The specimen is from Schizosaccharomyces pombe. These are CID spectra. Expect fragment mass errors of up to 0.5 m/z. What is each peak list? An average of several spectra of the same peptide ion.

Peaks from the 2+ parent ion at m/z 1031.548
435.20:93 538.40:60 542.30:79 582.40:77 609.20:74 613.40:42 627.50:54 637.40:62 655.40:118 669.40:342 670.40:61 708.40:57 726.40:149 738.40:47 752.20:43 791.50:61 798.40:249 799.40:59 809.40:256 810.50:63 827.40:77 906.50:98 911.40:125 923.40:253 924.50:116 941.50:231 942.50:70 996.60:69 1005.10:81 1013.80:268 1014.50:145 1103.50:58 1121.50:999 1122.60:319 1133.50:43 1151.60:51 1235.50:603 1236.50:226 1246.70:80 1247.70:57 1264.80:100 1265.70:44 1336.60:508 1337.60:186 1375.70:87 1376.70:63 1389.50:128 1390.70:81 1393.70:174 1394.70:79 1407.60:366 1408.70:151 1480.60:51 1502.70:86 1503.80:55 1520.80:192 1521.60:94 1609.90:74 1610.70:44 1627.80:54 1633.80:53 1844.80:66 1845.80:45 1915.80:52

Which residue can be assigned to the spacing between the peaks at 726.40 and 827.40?
gap=101.00; residue=threonine (T); residue mass=101.05

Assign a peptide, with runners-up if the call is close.
VSEIILATNPLLESFGC(cam)AK
Reliability: 99%

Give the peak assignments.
{"435.20": "y4", "582.40": "y5", "669.40": "y6", "798.40": "y7", "911.40": "y8", "1121.50": "y10", "1235.50": "y11", "1336.60": "y12", "1407.60": "y13", "1520.80": "y14", "1633.80": "y15", "542.30": "b5", "655.40": "b6", "726.40": "b7", "827.40": "b8", "941.50": "b9", "1151.60": "b11", "1264.80": "b12", "1393.70": "b13", "1480.60": "b14", "1627.80": "b15", "1844.80": "b17", "1915.80": "b18", "1103.50": "y10-H2O", "1502.70": "y14-H2O", "637.40": "b6-H2O", "708.40": "b7-H2O", "809.40": "b8-H2O", "923.40": "b9-H2O", "1133.50": "b11-H2O", "1246.70": "b12-H2O", "1375.70": "b13-H2O", "1609.90": "b15-H2O", "627.50": "a6", "670.40": "y6 13C", "810.50": "b8-H2O 13C", "942.50": "b9 13C", "1122.60": "y10 13C", "1236.50": "y11 13C", "1265.70": "b12 13C", "1337.60": "y12 13C", "1394.70": "b13 13C", "1408.70": "y13 13C", "1845.80": "b17 13C"}

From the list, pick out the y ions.
y4, y5, y6, y7, y8, y10, y11, y12, y13, y14 and y15.

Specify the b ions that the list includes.
b5, b6, b7, b8, b9, b11, b12, b13, b14, b15, b17 and b18.

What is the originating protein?
Myosin-1 (myo1, Q9Y7Z8), residues 164 to 182.